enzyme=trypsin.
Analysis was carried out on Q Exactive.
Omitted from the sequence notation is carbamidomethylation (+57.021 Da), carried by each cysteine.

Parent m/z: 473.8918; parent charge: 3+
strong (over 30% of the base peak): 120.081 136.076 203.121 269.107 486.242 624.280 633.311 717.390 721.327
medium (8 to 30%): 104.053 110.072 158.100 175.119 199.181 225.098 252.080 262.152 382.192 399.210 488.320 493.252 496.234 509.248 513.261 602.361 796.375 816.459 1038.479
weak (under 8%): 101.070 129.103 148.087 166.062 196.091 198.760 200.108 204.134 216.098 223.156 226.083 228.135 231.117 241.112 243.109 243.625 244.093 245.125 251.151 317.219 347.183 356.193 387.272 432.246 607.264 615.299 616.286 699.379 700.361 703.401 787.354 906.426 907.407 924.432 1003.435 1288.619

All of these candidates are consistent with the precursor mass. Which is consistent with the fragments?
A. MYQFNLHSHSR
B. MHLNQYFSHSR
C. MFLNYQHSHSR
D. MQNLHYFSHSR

Result: B, MHLNQYFSHSR. b and y ion matches: 7 for A, 15 for B, 7 for C and 11 for D.

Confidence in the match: 99%
Peak assignments:
- 633.311: y5
- 486.242: y4
- 136.076: immonium Y
- 269.107: b2
- 120.081: immonium F
- 110.072: immonium H
- 104.053: immonium M
- 796.375: y6
- 175.119: y1
- 382.192: b3
- 399.210: y3
- 496.234: b4
- 1038.479: y8
- 493.252: int HLNQ
- 262.152: y2
- 225.098: int SH
- 924.432: y7
- 101.070: immonium Q
- 251.151: int HL
- 241.112: a2
- 907.407: y7-17
- 906.426: y7-18
- 1288.619: y10
- 243.625: y4(2+)
- 356.193: int LNQ
- 245.125: y2-17
- 787.354: b6
- 223.156: int HL-28
- 243.109: int NQ
- 607.264: b5-17
- 615.299: y5-18
- 200.108: y3(2+)
- 228.135: int LN
- 616.286: y5-17